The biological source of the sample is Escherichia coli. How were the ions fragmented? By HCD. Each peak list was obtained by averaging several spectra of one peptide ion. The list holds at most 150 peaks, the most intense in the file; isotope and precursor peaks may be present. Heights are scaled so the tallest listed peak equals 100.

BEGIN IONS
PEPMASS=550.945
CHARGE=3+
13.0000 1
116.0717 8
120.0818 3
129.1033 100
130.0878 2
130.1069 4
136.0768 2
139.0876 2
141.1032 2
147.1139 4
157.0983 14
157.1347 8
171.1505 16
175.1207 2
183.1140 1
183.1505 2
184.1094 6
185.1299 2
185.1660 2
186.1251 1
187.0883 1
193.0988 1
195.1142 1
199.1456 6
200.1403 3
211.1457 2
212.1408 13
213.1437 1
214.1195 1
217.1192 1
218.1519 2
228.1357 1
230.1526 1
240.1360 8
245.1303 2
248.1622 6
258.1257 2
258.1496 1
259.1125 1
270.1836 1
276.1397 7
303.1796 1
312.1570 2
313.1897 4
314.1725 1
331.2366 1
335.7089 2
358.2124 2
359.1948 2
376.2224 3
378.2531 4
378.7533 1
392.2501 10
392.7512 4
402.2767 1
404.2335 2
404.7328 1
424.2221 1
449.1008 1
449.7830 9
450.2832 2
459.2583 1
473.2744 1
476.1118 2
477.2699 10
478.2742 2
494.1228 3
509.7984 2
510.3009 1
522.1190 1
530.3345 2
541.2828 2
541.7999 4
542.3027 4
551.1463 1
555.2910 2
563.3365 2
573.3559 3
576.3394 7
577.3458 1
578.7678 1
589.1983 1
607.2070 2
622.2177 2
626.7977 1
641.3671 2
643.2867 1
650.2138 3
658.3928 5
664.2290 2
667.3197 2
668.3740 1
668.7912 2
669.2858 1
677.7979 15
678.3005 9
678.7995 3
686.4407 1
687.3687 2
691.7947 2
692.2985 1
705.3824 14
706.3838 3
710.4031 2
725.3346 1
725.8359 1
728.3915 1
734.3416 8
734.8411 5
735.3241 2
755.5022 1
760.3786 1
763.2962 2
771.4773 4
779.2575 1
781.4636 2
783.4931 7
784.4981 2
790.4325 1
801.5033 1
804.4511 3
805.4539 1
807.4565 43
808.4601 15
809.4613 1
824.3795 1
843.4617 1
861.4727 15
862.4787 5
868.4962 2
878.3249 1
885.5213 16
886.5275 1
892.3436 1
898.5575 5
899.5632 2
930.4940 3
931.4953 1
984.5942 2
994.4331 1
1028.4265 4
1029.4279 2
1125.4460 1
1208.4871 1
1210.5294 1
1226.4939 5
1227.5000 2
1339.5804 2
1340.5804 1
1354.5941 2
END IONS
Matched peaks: 116.0717 y2-NH3++ | 129.1033 a2 | 130.0878 y1-NH3 | 130.1069 a2 M+1 | 139.0876 b2-H2O | 147.1139 y1 | 157.0983 b2 | 230.1526 y2-H2O | 248.1622 y2 | 270.1836 b3 | 358.2124 y3-H2O | 359.1948 y3-NH3 | 376.2224 y3 | 459.2583 y4-H2O | 477.2699 y4 | 478.2742 y4 M+1 | 576.3394 y5 | 577.3458 y5 M+1 | 705.3824 y6 | 706.3838 y6 M+1 | 804.4511 y7 | 805.4539 y7 M+1 | 843.4617 y8-H2O | 861.4727 y8 | 862.4787 y8 M+1
Best match: GVIC(cam)EKCGVEVTQTK
Confidence: 99%
PTMs: carbamidomethylation on C4
Elemental formula: C68H119N19O24S2
Monoisotopic mass: 1649.8117 Da
From protein: DNA-directed RNA polymerase subunit beta' (rpoC, P0A8T7)
Position in protein: 82-96